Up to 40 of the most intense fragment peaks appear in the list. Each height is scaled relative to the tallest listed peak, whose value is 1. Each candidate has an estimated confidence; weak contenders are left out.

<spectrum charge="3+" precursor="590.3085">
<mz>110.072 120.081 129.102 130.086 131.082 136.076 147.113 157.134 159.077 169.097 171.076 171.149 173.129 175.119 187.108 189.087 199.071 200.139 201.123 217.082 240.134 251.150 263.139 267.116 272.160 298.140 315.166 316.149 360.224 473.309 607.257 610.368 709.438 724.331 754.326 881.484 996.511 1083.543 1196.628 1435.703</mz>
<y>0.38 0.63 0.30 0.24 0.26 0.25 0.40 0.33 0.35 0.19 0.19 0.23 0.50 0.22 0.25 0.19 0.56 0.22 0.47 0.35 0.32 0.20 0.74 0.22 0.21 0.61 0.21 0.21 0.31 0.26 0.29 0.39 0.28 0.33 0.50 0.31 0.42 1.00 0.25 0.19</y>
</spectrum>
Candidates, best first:
1. ESVVSALSDGDVHINVK, probability 99%
Modifications: none; Monoisotopic mass: 1767.9003 Da; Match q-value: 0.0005; Protein match: Uncharacterized protein LOC118279006 (LOC118279006, A0A9R0F3W3); Taxon: Spodoptera frugiperda; Order not shown by the fragments: E1-S2, V4-A6, G10-D11, N15-V16
Peak identities: y10 1083.543, b3-H2O 298.140, b2-H2O 199.071, int. LS-CO 173.129, int. LS 201.123, y9 996.511, y1 147.113, y5 610.368, immonium H 110.072, int. SA 159.077, b2 217.082, y3 360.224, y8 881.484, y1-H2O 129.102, y6 709.438, y4 473.309, int. SA-CO 131.082, y11 1196.628, int. SV 187.108, y1-NH3 130.086, int. SAL 272.160, b3 316.149, int. HI 251.150, int. SV-H2O 169.097, a2 189.087

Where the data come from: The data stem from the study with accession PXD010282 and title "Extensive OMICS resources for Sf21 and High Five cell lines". Species in the dataset: Spodoptera frugiperda and Trichoplusia ni. The sample: strain: Sf21; material: cells; extract: tryptic peptides, high pH reversed-phase prefractionated; method: MaxQuant Andromeda peak list, HCD FTMS. Proteins were proteolysed with trypsin. Fragment m/z values are singly charged equivalents where a charge could be assigned, and as recorded otherwise.